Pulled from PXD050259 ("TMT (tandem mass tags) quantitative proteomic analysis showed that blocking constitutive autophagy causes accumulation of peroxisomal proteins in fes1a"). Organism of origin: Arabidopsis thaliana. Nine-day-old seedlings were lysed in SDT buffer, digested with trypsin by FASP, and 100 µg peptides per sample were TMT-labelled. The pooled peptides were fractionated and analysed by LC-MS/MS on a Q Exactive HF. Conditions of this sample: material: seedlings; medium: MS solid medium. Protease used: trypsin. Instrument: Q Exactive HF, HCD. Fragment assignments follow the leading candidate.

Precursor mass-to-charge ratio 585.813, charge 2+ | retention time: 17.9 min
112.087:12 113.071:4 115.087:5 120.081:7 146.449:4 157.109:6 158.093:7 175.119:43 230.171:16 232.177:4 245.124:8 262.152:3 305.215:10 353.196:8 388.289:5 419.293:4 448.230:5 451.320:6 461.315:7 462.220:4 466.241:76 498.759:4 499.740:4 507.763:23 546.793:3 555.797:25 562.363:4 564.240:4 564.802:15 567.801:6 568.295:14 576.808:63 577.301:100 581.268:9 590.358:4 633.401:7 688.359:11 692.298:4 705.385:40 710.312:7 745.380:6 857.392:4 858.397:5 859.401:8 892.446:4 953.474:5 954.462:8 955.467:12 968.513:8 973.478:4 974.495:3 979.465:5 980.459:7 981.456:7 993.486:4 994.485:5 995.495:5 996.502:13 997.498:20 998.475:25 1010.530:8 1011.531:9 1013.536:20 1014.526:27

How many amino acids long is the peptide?
7 residues.

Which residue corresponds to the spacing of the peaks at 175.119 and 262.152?
The gap equals 87.033 and corresponds to serine (S), which has a residue mass of 87.032.

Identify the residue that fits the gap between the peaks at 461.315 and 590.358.
With a residue mass of 129.043, glutamate (E) matches the gap of 129.043.

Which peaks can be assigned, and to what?
ion	m/z
y1 +R	175.119
y2 +S	262.152
y4 +GF	466.241
y5 +D	581.268
y6 +E	710.312
b1 +(tmtpro)-R	461.315
b2 +E	590.358
b3 +D	705.385
b6 +GFS	996.502
b6²⁺	498.759
y1-H2O	157.109
y1-NH3	158.093
y2-NH3	245.124
y4-H2O	448.230
y5-NH3	564.240
y6-H2O	692.298
b3-NH3	688.359
b4-NH3	745.380
b5-NH3	892.446
a2	562.363
a6	968.513
p-H2O²⁺	576.808
p-NH3²⁺	577.301
imm(R-NH3)	112.087
imm(F)	120.081
whole tag	305.215

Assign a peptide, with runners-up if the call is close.
(tmtpro)-REDGFSR
Estimated confidence: 98%